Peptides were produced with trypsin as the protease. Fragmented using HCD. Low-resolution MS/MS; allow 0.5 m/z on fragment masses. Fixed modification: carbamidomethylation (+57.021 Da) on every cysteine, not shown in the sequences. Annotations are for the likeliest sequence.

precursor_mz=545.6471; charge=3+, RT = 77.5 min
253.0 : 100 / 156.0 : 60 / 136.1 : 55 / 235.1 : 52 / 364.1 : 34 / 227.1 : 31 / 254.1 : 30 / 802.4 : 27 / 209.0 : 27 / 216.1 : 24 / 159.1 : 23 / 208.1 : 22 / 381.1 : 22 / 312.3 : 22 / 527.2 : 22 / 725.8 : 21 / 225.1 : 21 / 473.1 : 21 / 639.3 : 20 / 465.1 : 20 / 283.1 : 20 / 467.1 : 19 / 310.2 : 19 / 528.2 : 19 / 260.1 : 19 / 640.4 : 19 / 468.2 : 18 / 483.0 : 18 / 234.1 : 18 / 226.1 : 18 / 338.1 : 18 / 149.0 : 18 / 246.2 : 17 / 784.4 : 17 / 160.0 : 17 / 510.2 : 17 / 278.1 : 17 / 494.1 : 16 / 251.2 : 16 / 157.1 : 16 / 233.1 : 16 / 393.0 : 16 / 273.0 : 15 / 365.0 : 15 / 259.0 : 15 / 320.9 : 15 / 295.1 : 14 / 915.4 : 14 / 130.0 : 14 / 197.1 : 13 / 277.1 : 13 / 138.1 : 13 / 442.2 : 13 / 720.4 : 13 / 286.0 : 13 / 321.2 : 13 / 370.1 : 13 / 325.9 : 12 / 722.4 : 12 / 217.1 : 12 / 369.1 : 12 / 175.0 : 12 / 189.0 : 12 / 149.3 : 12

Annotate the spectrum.
| m/z | ion |
|---|---|
| 253.0 | y2 |
| 156.0 | y1 |
| 136.1 | imm Y |
| 235.1 | y2-H2O |
| 364.1 | y3-NH3 |
| 802.4 | b8 |
| 381.1 | y3 |
| 527.2 | y9++ |
| 639.3 | b7 |
| 310.2 | b3 |
| 784.4 | b8-H2O |
| 494.1 | y4 |
| 915.4 | b9 |
| 197.1 | b2 |
| 720.4 | y6 |

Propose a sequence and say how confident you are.
- VPLSANGYLLLIQPH, 99%